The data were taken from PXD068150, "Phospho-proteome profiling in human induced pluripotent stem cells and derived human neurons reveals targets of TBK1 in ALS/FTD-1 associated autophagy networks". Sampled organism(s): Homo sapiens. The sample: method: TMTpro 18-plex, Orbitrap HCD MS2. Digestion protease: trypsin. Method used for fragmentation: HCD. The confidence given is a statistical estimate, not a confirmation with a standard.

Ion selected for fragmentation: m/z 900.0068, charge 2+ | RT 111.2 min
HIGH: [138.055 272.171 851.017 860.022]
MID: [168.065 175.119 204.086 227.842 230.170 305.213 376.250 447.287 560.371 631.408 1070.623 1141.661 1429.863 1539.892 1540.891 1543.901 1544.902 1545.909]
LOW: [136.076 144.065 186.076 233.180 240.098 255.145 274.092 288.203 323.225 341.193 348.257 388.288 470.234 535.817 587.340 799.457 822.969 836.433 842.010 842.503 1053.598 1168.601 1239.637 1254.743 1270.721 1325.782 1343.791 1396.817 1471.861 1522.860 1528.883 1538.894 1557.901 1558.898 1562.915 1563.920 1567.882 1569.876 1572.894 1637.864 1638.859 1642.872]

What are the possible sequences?
(+304.21)-AALAPAK(+304.21)ES(+79.97)PR
Probability correct: 0.99

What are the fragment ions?
175.119 y1+, 255.145 y2-NH3+, 272.171 y2+, 305.213 tag ion, 341.193 y3-H3PO4+, 348.257 a1+, 376.250 b1+, 447.287 b2+, 470.234 y4-H3PO4+, 535.817 y7-H3PO4++, 560.371 b3+, 631.408 b4+, 851.017 parent-H3PO4++, 1070.623 y7-H3PO4+, 1141.661 y8-H3PO4+, 1168.601 y7+, 1239.637 y8+, 1254.743 y9-H3PO4+, 1325.782 y10-H3PO4+, 1429.863 b9-H3PO4+

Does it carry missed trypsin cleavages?
1 left uncut: after K7.